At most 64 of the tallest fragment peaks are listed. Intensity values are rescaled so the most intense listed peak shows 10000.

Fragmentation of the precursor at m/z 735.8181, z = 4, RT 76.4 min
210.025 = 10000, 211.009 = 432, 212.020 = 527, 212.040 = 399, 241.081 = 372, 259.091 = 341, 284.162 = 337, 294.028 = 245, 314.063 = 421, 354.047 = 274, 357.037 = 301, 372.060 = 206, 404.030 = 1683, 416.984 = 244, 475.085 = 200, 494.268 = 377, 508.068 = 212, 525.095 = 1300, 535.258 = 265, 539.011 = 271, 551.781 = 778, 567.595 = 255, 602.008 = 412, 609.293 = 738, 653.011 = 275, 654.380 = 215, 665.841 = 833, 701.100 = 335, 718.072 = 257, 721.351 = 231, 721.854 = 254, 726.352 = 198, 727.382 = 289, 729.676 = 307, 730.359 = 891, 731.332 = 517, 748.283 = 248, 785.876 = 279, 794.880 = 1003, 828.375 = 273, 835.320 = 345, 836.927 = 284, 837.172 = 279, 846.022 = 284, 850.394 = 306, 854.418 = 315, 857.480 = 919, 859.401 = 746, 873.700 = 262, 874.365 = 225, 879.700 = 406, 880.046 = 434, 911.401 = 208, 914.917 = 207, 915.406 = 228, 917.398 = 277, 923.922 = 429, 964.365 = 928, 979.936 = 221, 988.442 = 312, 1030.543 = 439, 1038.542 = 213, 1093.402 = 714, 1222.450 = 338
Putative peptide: not identified
Observed mass: 2939.243 Da

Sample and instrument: Organisms in this study: Homo sapiens and Mus musculus. Digestion was done with trypsin. Spectrometer: Q Exactive.